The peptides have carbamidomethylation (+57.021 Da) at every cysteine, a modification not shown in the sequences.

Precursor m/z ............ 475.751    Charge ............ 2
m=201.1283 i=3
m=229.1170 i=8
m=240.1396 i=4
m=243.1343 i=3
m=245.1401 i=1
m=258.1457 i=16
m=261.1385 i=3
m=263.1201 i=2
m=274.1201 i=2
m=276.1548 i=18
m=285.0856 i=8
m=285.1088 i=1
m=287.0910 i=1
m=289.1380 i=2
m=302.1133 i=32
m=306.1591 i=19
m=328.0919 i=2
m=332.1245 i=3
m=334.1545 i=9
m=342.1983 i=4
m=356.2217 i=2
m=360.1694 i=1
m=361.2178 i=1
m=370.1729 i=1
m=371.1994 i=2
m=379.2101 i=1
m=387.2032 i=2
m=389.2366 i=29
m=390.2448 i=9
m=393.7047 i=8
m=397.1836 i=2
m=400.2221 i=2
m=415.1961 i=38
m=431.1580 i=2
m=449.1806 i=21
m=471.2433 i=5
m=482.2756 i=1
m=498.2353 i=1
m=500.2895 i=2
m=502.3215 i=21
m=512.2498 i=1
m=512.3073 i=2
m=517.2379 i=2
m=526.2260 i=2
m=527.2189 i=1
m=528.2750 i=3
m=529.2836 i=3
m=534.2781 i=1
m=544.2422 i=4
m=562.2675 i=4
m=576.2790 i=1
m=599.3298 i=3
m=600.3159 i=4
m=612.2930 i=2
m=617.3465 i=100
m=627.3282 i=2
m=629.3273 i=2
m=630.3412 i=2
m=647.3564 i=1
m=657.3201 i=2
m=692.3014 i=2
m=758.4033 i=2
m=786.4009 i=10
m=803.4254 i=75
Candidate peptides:
* FWDIIEK, 0.99
PTMs: none | Chemical formula: C47H67N9O12 | Calculated mass: 949.4909 Da | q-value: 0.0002 | Precursor neutral mass: 949.487 Da | Residues whose order the peaks leave open: E6-K7
Fragment matches:
* 229.1170 = DI internal
* 243.1343 = IE internal
* 258.1457 = y2-H2O+
* 274.1201 = WD-CO internal
* 276.1548 = y2+
* 302.1133 = WD internal
* 306.1591 = a2+
* 334.1545 = b2+
* 342.1983 = DII internal
* 389.2366 = y3+
* 393.7047 = y6-NH3++
* 415.1961 = WDI internal
* 449.1806 = b3+
* 471.2433 = DIIE internal
* 502.3215 = y4+
* 562.2675 = b4+
* 599.3298 = y5-H2O+
* 600.3159 = y5-NH3+
* 617.3465 = y5+
* 786.4009 = y6-NH3+
* 803.4254 = y6+

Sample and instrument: The sample was prepared from Flavobacterium sp. F52. Sample conditions: material: whole cells; medium: minimal A medium with glucose. The digestion used trypsin. Measurements were performed with Orbitrap Fusion as the instrument.